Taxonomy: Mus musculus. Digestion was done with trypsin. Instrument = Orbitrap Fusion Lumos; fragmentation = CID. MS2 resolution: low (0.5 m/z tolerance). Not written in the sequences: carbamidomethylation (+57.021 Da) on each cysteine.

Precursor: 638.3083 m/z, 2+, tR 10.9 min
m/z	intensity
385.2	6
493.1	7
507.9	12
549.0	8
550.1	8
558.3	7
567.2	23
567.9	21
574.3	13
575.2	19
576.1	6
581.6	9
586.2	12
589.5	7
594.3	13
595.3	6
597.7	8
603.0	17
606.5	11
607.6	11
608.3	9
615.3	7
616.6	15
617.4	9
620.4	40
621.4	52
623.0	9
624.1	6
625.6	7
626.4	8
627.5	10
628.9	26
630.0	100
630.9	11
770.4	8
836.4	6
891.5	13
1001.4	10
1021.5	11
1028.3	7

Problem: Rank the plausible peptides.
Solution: {"AALEQQEEETK": 0.99}

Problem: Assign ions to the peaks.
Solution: 385.2 [b4+], 558.3 [y9-H2O++], 567.2 [y9++], 603.0 [y10++], 770.4 [b7+], 891.5 [y7+], 1028.3 [b9+]

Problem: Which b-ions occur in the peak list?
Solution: b4, b7 and b9.

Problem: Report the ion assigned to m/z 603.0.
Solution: That peak, m/z 603.0, is y10++: the last 10 residues (ALEQQEEETK), charge 2+.

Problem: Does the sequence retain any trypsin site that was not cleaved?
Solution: No missed sites.

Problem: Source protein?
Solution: KN motif and ankyrin repeat domain-containing protein 4 (Kank4, Q6P9J5), residues 371 to 381.